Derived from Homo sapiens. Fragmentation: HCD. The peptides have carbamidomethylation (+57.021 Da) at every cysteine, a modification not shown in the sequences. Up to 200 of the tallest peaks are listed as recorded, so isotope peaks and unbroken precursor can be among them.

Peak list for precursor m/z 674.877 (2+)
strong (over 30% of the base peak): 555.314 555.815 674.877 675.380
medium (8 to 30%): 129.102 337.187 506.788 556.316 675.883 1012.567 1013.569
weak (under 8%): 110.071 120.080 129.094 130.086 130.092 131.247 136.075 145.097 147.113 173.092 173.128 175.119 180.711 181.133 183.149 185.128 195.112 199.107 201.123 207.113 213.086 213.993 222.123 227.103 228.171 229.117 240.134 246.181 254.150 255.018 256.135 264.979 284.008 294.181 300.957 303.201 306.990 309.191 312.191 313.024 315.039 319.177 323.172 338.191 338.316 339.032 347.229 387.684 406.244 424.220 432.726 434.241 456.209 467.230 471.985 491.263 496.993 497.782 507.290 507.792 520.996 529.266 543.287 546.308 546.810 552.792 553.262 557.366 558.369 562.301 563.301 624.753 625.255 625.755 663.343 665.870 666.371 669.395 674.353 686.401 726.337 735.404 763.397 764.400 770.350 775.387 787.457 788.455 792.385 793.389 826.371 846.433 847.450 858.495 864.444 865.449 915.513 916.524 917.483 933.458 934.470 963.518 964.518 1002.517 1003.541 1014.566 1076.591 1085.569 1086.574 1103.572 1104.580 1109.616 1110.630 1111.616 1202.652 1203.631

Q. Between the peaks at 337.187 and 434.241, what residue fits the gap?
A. Measured gap 97.054 versus residue mass 97.053: a match to proline (P).

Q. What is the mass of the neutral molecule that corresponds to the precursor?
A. That works out to 1347.739 Da: (m/z − 1.00728) × 2.

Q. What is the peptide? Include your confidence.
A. [Gln->pyro-Glu]-QKPPGATEPITVK
Probability correct: 0.99
Alternatives: none in contention

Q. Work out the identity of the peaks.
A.
y1-H2O	129.102
y1-NH3	130.086
int AT-CO	145.097
y1	147.113
int AT	173.092
int TV-CO	173.128
int PP	195.112
int EP-CO	199.107
int TV	201.123
b2-H2O	222.123
int EP	227.103
y2-H2O	228.171
b2	240.134
y2	246.181
int PIT-H2O	294.181
a3	309.191
int PIT	312.191
b3-H2O	319.177
b7-H2O^2	323.172
b3	337.187
b3 M+1	338.191
y3	347.229
a4	406.244
int PPGAT	424.220
b4	434.241
int PGATE	456.209
b5	491.263
y10-H2O^2	497.782
y10^2	506.788
y10^2 M+1	507.290
y10^2 M+2	507.792
b11-H2O^2	543.287
y11-H2O^2	546.308
y11-H2O^2 M+1	546.810
int PPGATE	553.262
y11^2	555.314
y11^2 M+1	555.815
y11^2 M+2	556.316
y5	557.366
y5 M+1	558.369
b6	562.301
b6 M+1	563.301
b7	663.343
p-H2O^2	665.870
p-NH3^2	666.371
p^2	674.877
p^2 M+1	675.380
p^2 M+2	675.883
y7	787.457
y7 M+1	788.455
b8	792.385
b8 M+1	793.389
y8	858.495
y9	915.513
y9 M+1	916.524
b10	1002.517
y10	1012.567
y10 M+1	1013.569
y10 M+2	1014.566
b11-H2O	1085.569
b11-H2O M+1	1086.574
b11	1103.572
b11 M+1	1104.580
y11	1109.616
b12	1202.652

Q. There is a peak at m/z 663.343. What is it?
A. The peak at m/z 663.343 is the ion b7, which here means the first 7 residues (QKPPGAT), charge 1+.

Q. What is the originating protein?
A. ELAV-like protein 2 (ELAVL2, Q12926), residues 189 to 201.

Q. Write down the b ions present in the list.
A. b2, b3, b4, b5, b6, b7, b8, b10, b11 and b12.